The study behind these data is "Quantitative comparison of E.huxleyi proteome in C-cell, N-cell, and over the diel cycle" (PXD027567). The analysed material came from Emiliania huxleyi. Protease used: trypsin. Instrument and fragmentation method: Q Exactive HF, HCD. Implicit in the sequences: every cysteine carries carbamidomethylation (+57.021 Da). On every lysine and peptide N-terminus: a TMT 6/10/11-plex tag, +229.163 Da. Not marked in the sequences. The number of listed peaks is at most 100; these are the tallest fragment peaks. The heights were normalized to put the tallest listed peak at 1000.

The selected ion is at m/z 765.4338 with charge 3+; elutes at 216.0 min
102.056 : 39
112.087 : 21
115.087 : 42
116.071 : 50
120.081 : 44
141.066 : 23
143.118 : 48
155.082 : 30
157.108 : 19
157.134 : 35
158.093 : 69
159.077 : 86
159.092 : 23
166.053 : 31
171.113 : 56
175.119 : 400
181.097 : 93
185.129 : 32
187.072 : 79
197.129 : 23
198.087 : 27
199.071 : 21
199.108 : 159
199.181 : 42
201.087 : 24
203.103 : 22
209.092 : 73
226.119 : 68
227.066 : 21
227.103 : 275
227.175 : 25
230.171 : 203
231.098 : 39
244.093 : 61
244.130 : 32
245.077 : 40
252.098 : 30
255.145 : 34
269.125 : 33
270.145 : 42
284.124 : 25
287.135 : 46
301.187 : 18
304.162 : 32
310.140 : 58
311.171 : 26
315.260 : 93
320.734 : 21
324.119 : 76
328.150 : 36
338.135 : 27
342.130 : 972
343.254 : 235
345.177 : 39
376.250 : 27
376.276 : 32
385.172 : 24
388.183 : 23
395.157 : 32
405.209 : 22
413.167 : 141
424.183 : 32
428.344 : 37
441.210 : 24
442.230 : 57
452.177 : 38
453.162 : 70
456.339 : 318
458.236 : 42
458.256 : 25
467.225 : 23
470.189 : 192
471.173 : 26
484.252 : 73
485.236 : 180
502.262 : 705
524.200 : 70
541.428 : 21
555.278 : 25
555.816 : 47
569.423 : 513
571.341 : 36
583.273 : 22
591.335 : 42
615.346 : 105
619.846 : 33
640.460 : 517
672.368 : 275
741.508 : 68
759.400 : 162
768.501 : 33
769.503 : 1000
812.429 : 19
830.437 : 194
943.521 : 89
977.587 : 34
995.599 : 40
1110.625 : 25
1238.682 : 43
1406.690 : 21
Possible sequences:
- IILAEPEDAGLLASGIPTER (very high)
Chemical formula: C99[13C]4H173N24[15N]O33 | Calculated mass: 2293.2732 Da | Error: +2.8 ppm | Intensity explained: 86% | Backbone bonds with an ion: 17 of 19 | Measured neutral mass: 2293.280 Da | Residues whose order the peaks leave open: P6-E7, A9-G10
Ions assigned: 102.056 immonium E; 112.087 immonium R-NH3; 141.066 internal AS-H2O; 143.118 internal GL-CO; 157.108 y1-H2O; 157.134 internal LA-CO; 158.093 y1-NH3; 159.077 internal AS; 171.113 internal GL; 175.119 y1; 181.097 internal PT-H2O; 185.129 internal LA; 187.072 internal DA; 199.108 internal PT; 199.181 internal IL-CO; 201.087 internal AE; 203.103 internal TE-CO; 209.092 internal EP-H2O; 227.066 internal ED-H2O; 227.103 internal EP; 227.175 internal IL; 230.171 tag ion; 231.098 internal TE; 244.093 internal DAG; 245.077 internal ED; 287.135 y2-NH3; 304.162 y2; 310.140 internal PTE-H2O; 315.260 a1; 324.119 internal PED-H2O; 328.150 internal PTE; 342.130 internal PED; 343.254 b1; 388.183 y3-NH3; 405.209 y3; 413.167 internal PEDA; 428.344 a2; 456.339 b2; 470.189 internal PEDAG; 471.173 internal EPED; 484.252 y4-H2O; 485.236 y4-NH3; 502.262 y4; 541.428 a3; 569.423 b3; 583.273 internal PEDAGL; 615.346 y5; 640.460 b4; 672.368 y6; 741.508 a5; 759.400 y7; 769.503 b5; 812.429 y8-H2O; 830.437 y8; 943.521 y9; 977.587 b7-H2O; 995.599 b7; 1110.625 b8; 1238.682 b10